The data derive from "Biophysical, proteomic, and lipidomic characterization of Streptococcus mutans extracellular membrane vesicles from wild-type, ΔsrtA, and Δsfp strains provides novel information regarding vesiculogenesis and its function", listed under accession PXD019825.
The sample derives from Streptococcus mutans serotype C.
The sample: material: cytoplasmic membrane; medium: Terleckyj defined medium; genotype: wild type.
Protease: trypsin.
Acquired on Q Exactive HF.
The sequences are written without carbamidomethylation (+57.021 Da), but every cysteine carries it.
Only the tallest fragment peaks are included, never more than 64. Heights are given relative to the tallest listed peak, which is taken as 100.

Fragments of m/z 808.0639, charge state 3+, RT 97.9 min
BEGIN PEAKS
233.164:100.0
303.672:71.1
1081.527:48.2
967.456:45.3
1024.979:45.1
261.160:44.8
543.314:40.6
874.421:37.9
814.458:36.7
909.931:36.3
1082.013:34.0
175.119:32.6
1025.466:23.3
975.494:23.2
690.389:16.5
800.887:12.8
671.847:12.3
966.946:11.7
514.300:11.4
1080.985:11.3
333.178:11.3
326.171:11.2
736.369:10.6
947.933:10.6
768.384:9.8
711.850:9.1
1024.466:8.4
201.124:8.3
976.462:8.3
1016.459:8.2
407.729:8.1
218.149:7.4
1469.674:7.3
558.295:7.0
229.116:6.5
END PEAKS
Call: FIIDN(deam)AFEEGWVADSGRPIER - 99%
Protein: Glutamate synthase subunit beta (IGS65_006030, A0AAX1K0D5) | Protein positions: 133-153 | Protein's organism: Streptococcus mutans
Assigned peaks: y1 175.12; int ID-CO 201.12; int ID 229.12; a2 233.16; b2 261.16; y7^2 407.73; y4 514.30; y12^2 671.85; y13^2 736.37; y14^2 800.89; y7 814.46; y15^2 874.42; y16^2 909.93; y17^2 967.46; y18-NH3^2 1016.46; y18^2 1024.98; y19^2 1081.53